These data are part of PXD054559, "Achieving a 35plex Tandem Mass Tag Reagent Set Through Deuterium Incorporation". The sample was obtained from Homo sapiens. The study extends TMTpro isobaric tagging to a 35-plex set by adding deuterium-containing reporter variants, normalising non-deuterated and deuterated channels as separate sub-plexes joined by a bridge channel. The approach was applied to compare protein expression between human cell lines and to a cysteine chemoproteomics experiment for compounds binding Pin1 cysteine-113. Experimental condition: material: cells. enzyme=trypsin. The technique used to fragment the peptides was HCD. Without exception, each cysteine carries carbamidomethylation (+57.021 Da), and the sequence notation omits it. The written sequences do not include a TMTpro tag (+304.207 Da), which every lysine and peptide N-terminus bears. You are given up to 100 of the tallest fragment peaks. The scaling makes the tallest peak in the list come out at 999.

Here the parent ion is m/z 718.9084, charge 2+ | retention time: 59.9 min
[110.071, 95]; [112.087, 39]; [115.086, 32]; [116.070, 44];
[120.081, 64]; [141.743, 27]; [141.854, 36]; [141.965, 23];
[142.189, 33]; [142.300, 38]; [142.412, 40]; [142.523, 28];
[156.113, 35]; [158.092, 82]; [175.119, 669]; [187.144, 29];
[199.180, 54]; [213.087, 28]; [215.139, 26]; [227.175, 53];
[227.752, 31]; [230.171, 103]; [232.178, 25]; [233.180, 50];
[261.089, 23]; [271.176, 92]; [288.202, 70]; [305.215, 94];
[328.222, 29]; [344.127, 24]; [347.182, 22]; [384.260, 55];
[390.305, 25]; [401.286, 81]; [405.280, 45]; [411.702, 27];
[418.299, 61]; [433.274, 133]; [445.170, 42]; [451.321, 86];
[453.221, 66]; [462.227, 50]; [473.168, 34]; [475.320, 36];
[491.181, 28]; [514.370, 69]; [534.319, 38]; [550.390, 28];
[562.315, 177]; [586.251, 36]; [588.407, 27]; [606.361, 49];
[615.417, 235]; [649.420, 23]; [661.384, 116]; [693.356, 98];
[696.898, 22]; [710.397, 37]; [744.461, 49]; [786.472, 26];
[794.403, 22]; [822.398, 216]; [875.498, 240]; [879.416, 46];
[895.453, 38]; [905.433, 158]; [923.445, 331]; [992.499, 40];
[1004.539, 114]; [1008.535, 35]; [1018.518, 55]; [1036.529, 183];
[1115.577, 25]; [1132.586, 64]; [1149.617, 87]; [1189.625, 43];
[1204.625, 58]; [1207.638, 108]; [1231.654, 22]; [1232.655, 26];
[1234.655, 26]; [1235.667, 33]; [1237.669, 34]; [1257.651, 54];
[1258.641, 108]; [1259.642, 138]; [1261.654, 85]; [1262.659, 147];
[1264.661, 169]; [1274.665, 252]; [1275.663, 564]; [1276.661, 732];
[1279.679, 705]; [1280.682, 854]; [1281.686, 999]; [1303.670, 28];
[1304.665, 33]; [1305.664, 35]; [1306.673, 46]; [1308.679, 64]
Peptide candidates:
#1 QEMETILLR, 0.99
Mods: only the fixed ones
Chemical formula: C56[13C]7H110N14[15N]2O19S
Matched intensity: 34%
Protein match: Progesterone-induced-blocking factor 1 (PIBF1, Q8WXW3)
Residues: 126-134
Species: Homo sapiens
Observed mass: 1435.802 Da
Order taken from the database: none
Peak assignments: y1 +R (175.119), y2 +L (288.202), y3 +L (401.286), y4 +I (514.370), y5 +T (615.417), y6 +E (744.461), y7 +M (875.498), y8 +E (1004.539), b1 +Q (433.274), b2 +E (562.315), b3 +M (693.356), b4 +E (822.398), b5 +T (923.445), b6 +I (1036.529), b7 +L (1149.617), y1-NH3 (158.092), y2-NH3 (271.176), y3-NH3 (384.260), b5-H2O (905.433), b6-H2O (1018.518), b7-NH3 (1132.586), a1 (405.280), a2 (534.319), a4 (794.403), a5 (895.453), a6 (1008.535), parent-NH3²⁺ (710.397), int. TIL (328.222), int. EMET (491.181), imm. R-NH3 (112.087), cleaved tag (305.215)